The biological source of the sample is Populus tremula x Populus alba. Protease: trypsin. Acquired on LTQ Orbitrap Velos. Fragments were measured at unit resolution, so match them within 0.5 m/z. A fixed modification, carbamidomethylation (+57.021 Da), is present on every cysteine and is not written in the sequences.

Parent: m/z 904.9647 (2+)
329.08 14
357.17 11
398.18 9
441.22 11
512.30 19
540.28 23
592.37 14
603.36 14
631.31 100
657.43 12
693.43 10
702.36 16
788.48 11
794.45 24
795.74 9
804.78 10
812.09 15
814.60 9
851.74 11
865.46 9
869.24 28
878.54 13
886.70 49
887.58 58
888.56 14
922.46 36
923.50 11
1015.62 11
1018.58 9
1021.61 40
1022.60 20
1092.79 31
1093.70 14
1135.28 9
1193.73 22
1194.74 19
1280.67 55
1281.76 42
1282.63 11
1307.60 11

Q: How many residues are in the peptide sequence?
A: Residue count: 17.

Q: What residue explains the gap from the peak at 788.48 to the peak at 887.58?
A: They sit 99.10 apart, and that matches valine (V) (residue mass 99.07).

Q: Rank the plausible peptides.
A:
* LSSQISTAVQTTTENTK (confidence 99%)

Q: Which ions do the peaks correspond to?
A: 592.37: y5, 693.43: y6, 794.45: y7, 922.46: y8, 1021.61: y9, 1092.79: y10, 1193.73: y11, 1280.67: y12, 788.48: b8, 887.58: b9, 1015.62: b10, 398.18: b4-H2O, 512.30: b5-NH3, 888.56: b9 isotope, 923.50: y8 isotope, 1022.60: y9 isotope, 1093.70: y10 isotope, 1194.74: y11 isotope, 1281.76: y12 isotope

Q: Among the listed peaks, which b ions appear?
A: b8, b9 and b10.

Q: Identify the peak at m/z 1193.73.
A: m/z 1193.73 is identified as y11, representing the last 11 residues (TAVQTTTENTK), charge 1+.